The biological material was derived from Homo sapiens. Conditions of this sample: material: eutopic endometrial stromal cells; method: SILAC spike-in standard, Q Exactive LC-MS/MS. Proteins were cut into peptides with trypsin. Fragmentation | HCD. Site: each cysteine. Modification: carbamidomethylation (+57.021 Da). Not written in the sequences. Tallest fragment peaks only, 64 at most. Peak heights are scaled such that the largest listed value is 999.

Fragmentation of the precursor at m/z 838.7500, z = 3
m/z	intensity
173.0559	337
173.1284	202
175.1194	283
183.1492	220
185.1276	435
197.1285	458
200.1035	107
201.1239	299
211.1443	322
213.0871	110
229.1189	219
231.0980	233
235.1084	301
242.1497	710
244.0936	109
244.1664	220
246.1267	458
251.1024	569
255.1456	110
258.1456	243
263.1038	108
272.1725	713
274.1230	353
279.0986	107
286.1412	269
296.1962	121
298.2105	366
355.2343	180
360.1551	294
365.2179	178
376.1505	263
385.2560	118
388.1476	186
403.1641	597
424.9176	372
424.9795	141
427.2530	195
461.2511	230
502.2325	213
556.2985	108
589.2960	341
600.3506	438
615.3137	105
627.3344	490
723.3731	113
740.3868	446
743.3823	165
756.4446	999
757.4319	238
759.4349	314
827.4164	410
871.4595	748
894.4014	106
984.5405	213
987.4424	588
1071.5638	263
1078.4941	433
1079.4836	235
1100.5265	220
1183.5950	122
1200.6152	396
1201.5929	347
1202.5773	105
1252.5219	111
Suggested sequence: CLEVLQASDNAIESLDGVTNLPR [high]
Calculated monoisotopic mass: 2513.2432 Da | Bonds covered: 14 of 22 | Source protein: Geranylgeranyl transferase type-2 subunit alpha (RABGGTA, Q92696) | Position in protein: 487-509 | Species: Homo sapiens | Precursor neutral mass: 2513.228 Da | Stretches of unproven order: C1-L2, A7-I12, G17-V18, T19-N20
Peaks accounted for: y1 (175.1194), a2 (246.1267), y2-NH3 (255.1456), int(GVT) (258.1456), y2 (272.1725), b2 (274.1230), int(LDG) (286.1412), y3 (385.2560), int(ASDN) (388.1476), b3 (403.1641), b4 (502.2325), y5 (600.3506), b5 (615.3137), b6 (743.3823), y7 (756.4446), y8 (871.4595), y9 (984.5405), y10 (1071.5638), y11-NH3 (1183.5950), y11 (1200.6152)